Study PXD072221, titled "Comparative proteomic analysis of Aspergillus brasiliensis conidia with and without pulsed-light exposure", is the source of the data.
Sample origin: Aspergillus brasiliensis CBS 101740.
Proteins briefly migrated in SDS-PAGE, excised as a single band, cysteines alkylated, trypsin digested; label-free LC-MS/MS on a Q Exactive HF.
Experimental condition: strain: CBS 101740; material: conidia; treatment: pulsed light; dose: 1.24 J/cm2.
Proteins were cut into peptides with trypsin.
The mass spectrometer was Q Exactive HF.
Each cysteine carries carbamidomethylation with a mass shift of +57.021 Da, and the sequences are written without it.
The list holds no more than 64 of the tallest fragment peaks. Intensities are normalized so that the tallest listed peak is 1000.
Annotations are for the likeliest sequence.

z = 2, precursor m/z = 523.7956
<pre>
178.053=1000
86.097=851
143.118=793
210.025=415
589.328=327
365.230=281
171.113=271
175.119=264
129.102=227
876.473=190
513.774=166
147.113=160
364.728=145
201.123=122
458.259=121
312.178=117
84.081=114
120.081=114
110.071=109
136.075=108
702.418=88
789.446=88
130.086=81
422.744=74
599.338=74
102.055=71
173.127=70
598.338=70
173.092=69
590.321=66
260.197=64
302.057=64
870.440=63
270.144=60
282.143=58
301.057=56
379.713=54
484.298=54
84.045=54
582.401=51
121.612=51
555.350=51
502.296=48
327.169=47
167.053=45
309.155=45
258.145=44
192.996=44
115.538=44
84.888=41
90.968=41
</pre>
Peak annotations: 147.11 y1; 260.20 y2; 502.30 y4; 589.33 y5; 702.42 y6; 789.45 y7; 876.47 y8; 171.11 b2; 258.15 b3; 458.26 b5; 129.10 y1-H2O; 130.09 y1-NH3; 327.17 b4-H2O; 143.12 a2; 173.13 int. LS-CO; 201.12 int. LS; 84.05 immonium Q-NH3; 84.08 immonium K-NH3; 86.10 immonium L/I
Candidate peptides:
1) GLSSISNQIK - secure
Modifications: none; Chemical formula: C44H79N13O16; Precursor mass error: -0.1 ppm; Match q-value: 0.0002; Protein's organism: Aspergillus brasiliensis; Residues whose order the peaks leave open: G1-L2, N7-Q8